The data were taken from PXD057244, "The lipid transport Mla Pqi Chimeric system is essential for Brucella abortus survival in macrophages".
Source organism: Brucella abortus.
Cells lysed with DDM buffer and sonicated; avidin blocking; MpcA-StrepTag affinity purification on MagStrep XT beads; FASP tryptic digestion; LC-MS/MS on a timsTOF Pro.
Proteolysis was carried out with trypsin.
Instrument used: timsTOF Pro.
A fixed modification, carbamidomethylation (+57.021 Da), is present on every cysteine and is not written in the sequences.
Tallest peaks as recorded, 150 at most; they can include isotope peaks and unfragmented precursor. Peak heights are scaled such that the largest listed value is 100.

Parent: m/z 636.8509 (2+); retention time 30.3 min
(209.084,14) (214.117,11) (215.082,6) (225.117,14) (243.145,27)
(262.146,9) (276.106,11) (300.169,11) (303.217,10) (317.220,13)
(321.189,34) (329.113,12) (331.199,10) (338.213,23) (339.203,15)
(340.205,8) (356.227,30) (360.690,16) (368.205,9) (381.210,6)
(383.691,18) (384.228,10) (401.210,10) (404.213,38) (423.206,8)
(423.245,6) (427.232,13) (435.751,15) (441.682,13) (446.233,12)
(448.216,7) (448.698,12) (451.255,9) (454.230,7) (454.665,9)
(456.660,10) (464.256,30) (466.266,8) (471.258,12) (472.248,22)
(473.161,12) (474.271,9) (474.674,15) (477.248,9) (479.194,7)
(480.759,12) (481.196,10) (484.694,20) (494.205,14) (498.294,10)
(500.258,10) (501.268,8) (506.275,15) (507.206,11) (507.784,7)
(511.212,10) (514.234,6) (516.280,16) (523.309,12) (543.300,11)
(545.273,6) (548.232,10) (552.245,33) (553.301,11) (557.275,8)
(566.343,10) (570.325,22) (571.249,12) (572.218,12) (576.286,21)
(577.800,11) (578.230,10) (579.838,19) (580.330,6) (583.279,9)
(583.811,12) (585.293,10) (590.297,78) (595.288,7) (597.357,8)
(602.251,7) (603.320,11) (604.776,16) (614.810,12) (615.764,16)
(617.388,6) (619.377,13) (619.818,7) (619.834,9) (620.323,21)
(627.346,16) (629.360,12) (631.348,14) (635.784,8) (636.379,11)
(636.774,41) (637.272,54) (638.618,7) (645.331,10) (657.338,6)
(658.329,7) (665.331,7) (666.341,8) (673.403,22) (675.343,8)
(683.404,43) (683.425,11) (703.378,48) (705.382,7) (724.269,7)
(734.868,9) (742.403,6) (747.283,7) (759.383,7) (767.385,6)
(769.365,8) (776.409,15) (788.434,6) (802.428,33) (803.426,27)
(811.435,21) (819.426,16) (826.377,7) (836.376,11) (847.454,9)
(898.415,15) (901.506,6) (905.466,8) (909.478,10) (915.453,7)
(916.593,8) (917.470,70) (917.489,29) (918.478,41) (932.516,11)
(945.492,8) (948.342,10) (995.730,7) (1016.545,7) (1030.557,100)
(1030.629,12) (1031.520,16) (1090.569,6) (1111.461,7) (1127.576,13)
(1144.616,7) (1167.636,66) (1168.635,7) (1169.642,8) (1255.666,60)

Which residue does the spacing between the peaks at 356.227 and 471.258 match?
The gap comes to 115.031. The residue that fits is aspartate (D), residue mass 115.027.

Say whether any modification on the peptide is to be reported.
Modifications to report: none.

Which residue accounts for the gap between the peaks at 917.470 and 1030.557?
They sit 113.087 apart, and that matches leucine or isoleucine (L/I) (residue mass 113.084).

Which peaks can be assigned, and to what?
y4 = 404.213, y5 = 590.297, y6 = 703.378, y8 = 917.470, y9 = 1030.557, y10++ = 579.838, b2 = 243.145, b3 = 356.227, b4 = 471.258, b5 = 570.325, b6 = 683.404, b3-H2O = 338.213, b3-NH3 = 339.203, b4-NH3 = 454.230, b5-NH3 = 553.301, b8-NH3 = 909.478, b3-NH3 isotope = 340.205, y8 isotope = 918.478

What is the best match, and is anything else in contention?
NKIDVIWGEAK
Confidence: 0.99